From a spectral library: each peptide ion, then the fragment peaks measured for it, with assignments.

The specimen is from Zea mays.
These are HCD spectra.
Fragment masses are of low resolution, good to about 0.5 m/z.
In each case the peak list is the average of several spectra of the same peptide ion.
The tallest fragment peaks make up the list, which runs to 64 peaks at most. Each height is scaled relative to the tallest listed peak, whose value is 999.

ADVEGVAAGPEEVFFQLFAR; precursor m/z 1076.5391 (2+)
129.5 51
159.1 81 a2
175.2 70 y1
187.2 96 b2
201.2 49
228.2 60 y2-H2O
229.2 86 y2-NH3
240.2 58
241.2 76
246.2 53 y2
258.2 82 a3
286.3 200 b3
312.2 64
329.3 61
339.3 88
340.3 92
343.2 53
355.2 95
356.3 56
357.3 128
383.3 66
385.3 57
390.2 50
393.3 94 y3
401.3 80
410.3 57
411.3 66
426.3 92
427.3 66
428.3 69
454.3 154 b5-H2O
455.3 52
469.4 76
472.3 142 b5
498.3 69
500.3 52
503.3 49
506.4 74 y4
525.4 86
526.4 58
543.3 141 a6
571.4 114 b6
597.4 57
614.4 91 a7
634.5 80 y5
642.4 90 b7
692.4 61
781.5 106 y6
928.6 189 y7
929.6 73 y7 13C
934.6 51
1027.6 140 y8
1028.7 50 y8 13C
1156.7 112 y9
1266.9 52
1382.8 559 y11
1383.8 257 y11 13C
1439.9 999 y12
1440.9 461 y12 13C
1510.9 563 y13
1511.9 261 y13 13C
1581.9 586 y14
1582.9 291 y14 13C
1738.0 60 y16
How sure: 0.99

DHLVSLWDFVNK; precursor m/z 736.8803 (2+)
129.4 229
130.2 73
136.0 115
137.1 48
147.1 93 y1
159.1 91 W immonium
175.1 87
183.2 53
185.2 67
187.2 48
201.2 55
209.2 45
216.2 69
219.1 45
225.1 145 a2
226.1 117
227.1 57
235.1 118 b2-H2O
236.1 125
244.2 91 y2-NH3
253.1 999 b2
254.0 111
261.2 220 y2
302.3 92
348.2 110 b3-H2O
360.2 98 y3
362.3 50
366.3 616 b3
367.2 112 b3 13C
378.4 45
415.3 57
448.6 50
449.4 45
465.3 177 b4
484.3 62
489.4 43 y4-H2O
502.3 77
507.4 148 y4
534.4 89 b5-H2O
552.3 49 b5
562.4 46
622.5 88 y5
631.4 55
647.5 102 b6-H2O
649.5 72
665.5 46 b6
679.7 45 y11++
728.1 47 precursor-H2O++
748.5 50
808.5 102 y6
809.4 50 y6 13C
840.9 43
851.5 45 b7
860.8 51
921.6 57 y7
958.7 45
966.5 112 b8
1008.6 214 y8
1009.7 130 y8 13C
1107.7 205 y9
1108.7 114 y9 13C
1113.5 63 b9
1220.7 155 y10
1221.7 77 y10 13C
How sure: 0.99